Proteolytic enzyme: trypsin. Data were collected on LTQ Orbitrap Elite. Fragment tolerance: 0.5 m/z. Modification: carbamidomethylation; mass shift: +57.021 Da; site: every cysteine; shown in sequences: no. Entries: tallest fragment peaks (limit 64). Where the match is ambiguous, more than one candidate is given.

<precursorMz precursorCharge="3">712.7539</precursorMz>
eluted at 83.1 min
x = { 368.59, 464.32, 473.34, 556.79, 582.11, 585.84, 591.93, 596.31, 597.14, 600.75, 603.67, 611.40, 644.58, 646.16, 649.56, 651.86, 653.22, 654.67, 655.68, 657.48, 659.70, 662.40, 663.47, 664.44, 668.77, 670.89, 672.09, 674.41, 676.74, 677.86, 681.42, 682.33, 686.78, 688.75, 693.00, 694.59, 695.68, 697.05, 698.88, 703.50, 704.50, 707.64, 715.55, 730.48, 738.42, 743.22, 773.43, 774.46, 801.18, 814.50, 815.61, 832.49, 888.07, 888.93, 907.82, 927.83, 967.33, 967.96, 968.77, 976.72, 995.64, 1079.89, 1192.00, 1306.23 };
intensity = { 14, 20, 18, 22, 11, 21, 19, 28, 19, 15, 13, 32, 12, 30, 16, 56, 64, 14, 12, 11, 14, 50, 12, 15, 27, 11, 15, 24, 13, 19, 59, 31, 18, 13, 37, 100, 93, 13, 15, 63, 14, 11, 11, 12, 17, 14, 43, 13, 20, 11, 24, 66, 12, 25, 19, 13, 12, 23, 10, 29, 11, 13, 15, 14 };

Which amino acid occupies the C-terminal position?
K, lysine.

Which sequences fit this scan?
1. AIPLLLEGRDLIGLAQTGTGK (confident, 99%)

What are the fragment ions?
473.34: y10++
596.31: b11++
651.86: y19+++
653.22: b12++
662.40: y7+
663.47: y7+ iso1
681.42: b13++
738.42: b14++
773.43: b15++
832.49: y9+
888.07: b17++
967.33: b19++
976.72: y19++
995.64: b20++

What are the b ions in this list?
b11, b12, b13, b14, b15, b17, b19 and b20.

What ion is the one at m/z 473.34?
At m/z 473.34: y10++, corresponding to the last 10 residues (IGLAQTGTGK), charge 2+.

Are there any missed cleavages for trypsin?
Missed cleavages: 1; C-terminal to R9.

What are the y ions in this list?
y7, y9, y10 and y19.